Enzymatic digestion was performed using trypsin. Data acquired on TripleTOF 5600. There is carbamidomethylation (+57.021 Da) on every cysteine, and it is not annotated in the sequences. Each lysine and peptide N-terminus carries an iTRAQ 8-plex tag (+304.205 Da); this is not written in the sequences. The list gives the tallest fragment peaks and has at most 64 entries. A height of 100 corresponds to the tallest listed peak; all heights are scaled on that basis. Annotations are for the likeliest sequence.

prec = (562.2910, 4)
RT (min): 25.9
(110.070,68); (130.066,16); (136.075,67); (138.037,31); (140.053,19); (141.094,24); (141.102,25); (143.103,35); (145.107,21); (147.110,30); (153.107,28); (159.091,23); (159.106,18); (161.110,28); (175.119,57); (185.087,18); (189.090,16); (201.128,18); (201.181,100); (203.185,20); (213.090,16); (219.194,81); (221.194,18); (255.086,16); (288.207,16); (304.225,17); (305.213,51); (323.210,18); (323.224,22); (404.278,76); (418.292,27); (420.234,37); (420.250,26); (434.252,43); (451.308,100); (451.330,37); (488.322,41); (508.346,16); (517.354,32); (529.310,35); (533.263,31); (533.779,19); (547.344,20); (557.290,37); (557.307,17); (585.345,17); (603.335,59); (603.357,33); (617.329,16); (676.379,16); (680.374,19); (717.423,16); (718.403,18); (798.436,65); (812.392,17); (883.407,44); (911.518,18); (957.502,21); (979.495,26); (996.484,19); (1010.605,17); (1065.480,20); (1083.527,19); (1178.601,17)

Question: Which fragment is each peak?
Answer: 110.07 = immonium H, 175.12 = y1, 288.21 = y2, 305.21 = tag ion, 420.23 = b1, 488.32 = y4, 529.31 = a2, 533.26 = b7-H2O++, 557.31 = b2, 585.35 = y5-H2O, 603.36 = y5, 883.41 = b5, 979.50 = y9, 1083.53 = b7, 1178.60 = b8-H2O

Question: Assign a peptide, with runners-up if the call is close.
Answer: DHPDNLSLAGDGFDTVIR (very strong)

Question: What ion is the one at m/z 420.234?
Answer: Peak m/z 420.234 -> b1: the first residue (D), charge 1+.